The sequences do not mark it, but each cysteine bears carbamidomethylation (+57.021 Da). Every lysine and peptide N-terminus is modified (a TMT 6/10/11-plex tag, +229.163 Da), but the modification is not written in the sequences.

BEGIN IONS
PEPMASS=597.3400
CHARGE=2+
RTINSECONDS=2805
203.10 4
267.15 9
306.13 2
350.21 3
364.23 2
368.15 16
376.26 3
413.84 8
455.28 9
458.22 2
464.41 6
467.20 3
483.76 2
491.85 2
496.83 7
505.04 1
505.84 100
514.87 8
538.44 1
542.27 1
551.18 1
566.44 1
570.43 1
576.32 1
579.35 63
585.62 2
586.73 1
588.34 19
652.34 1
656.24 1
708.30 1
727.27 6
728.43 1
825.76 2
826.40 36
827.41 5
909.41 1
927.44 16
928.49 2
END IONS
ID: ALQNAVTTF - near certain
Mods: only the fixed ones; Formula: C51[13C]4H89N12[15N]O16; Monoisotopic mass: 1192.6655 Da; Protein: Hepatocyte growth factor-regulated tyrosine kinase substrate (HGS, O14964); Organism: Homo sapiens; Peptide ends: one end was not made by the enzyme
Ion assignments: 826.40 -> b6, 588.34 -> p-H2O^2, 368.15 -> y3, 927.44 -> b7, 267.15 -> y2, 727.27 -> b5, 827.41 -> b6+i, 467.20 -> y4, 350.21 -> y3-H2O, 928.49 -> b7+i, 728.43 -> b5+i

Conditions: Taxonomy: Homo sapiens. The sample: material: cells (streptavidin-enriched proximity-labeled proteins); genotype: doxycycline-inducible AT1R-APEX overexpression; extract: biotin-streptavidin enrichment; method: TMT multiplexed labeling, Orbitrap. Digest: trypsin. The data were collected using CID fragmentation. MS2 resolution: low (0.5 m/z tolerance).